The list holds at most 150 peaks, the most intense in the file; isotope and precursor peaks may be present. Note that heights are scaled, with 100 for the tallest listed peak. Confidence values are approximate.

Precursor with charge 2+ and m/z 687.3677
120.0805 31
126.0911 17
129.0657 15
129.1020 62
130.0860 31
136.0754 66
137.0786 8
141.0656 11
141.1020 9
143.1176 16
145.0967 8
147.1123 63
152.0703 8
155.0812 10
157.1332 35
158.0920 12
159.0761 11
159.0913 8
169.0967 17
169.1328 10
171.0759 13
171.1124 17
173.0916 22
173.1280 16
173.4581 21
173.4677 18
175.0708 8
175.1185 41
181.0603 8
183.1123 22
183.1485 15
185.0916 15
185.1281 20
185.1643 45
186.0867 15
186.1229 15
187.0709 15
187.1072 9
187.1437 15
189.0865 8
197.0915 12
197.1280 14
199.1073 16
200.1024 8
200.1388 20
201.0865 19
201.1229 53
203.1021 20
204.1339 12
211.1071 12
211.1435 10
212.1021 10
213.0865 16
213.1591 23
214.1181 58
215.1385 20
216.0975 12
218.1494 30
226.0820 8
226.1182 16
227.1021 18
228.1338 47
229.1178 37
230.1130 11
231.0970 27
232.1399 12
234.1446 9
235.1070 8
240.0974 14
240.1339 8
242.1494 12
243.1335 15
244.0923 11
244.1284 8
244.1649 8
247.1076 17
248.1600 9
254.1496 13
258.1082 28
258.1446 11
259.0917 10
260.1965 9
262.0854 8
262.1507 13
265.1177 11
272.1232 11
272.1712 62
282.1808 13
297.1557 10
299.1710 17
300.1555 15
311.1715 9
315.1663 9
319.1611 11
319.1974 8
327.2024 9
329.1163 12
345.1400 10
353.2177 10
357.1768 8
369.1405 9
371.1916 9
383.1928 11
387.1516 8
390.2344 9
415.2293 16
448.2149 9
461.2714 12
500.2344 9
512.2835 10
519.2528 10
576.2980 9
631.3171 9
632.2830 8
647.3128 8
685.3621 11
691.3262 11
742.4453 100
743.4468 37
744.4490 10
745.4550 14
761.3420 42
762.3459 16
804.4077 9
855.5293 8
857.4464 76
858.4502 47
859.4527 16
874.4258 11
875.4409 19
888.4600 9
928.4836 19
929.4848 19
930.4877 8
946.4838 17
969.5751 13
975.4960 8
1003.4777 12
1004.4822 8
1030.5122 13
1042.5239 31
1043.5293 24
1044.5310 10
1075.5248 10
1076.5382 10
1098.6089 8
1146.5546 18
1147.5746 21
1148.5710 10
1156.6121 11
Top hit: SSTENLPAIAATAK [probable, 90%]
Mods: none
Elemental formula: C58H100N16O22
Calculated mass: 1372.7198 Da
Intensity explained: 20%
Bond coverage: 10 of 13
Residues the ladder does not order: P7-I9
Peak annotations: {"147.1123": "y1", "218.1494": "y2", "319.1974": "y3", "390.2344": "y4", "461.2714": "y5", "742.4453": "y8", "855.5293": "y9", "969.5751": "y10", "1098.6089": "y11", "175.0708": "b2", "632.2830": "b6", "129.1020": "y1-H2O", "130.0860": "y1-NH3", "200.1388": "y2-H2O", "201.1229": "y2-NH3", "258.1082": "b3-H2O", "387.1516": "b4-H2O", "743.4468": "y8 isotope", "744.4490": "y8 2nd isotope"}

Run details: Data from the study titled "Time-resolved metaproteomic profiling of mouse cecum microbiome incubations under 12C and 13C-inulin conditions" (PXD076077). Cecal microbial cells incubated anaerobically at 37 °C in 10-fold diluted Gifu medium with 4 g/l inulin or U-13C-inulin; proteins trypsin-digested; label-free DDA LC-MS/MS on Orbitrap Fusion. Proteolytic enzyme: trypsin. Instrument and fragmentation method: Orbitrap Fusion, HCD.